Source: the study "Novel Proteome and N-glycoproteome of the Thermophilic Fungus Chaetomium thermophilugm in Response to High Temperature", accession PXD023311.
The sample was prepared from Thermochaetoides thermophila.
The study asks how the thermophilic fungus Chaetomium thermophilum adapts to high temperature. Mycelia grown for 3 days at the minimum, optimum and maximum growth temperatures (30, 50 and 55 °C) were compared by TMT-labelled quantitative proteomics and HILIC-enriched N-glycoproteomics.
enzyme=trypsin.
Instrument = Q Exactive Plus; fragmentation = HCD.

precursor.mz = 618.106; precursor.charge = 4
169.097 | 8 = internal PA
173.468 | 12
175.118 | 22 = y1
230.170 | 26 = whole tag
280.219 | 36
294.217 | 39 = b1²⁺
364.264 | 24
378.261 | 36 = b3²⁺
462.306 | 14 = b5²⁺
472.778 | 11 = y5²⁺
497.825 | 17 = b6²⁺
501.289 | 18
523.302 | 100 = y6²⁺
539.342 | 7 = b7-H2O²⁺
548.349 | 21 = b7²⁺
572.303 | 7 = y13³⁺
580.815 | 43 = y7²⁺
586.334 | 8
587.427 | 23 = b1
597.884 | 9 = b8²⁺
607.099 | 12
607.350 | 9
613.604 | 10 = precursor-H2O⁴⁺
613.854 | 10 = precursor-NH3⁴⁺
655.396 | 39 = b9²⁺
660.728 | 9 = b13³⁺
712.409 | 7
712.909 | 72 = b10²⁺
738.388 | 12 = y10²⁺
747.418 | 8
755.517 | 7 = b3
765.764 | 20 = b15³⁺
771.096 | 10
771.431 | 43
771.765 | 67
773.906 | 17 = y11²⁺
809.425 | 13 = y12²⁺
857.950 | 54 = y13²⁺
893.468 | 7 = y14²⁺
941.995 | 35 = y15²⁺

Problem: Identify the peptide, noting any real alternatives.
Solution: [+229.1629]-K[+229.1629]PAPAATVDDTPK[+229.1629]WER
Assignment confidence: 0.99
Other candidates: n/a

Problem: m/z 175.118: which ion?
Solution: For m/z 175.118, the assignment is y1: the last residue (R), charge 1+.

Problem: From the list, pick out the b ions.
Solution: b1, b3, b5, b6, b7, b8, b9, b10, b13 and b15.

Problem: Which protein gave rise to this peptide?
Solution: Major facilitator superfamily (MFS) profile domain-containing protein (CTHT_0057310, G0SCI1, Chaetomium thermophilum), residues 7 to 22.

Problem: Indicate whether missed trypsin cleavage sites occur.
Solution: After K13; 1 in total.